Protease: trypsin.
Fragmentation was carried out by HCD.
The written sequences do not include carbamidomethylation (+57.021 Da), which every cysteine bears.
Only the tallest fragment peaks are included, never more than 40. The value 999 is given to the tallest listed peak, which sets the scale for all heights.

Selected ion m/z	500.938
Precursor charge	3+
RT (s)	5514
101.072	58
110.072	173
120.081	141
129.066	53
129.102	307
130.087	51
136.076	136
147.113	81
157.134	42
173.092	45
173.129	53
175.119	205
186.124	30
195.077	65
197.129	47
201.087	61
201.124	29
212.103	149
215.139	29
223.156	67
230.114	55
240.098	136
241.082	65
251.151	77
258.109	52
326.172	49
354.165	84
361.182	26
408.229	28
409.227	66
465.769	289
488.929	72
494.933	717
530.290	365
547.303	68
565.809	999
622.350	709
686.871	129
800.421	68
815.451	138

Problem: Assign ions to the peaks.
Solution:
- y_1, 175.119
- y_4, 547.303
- y_6²⁺, 409.227
- y_7²⁺, 465.769
- y_8²⁺, 530.290
- y_9²⁺, 565.809
- y_10²⁺, 622.350
- y_11²⁺, 686.871
- b_2, 258.109
- y_6-NH3, 800.421
- b_2-H2O, 240.098
- b_2-NH3, 241.082
- b_3-NH3, 354.165
- a_1, 101.072
- a_2, 230.114
- precursor-H2O³⁺, 494.933
- int AE-CO, 173.092
- int AE, 201.087

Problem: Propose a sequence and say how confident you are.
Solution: QEIAEINRMIQR (very strong)

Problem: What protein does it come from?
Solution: Keratin, type II cytoskeletal 6A (KRT6A, P02538), residues 379 to 390 (shared; other genes: 2).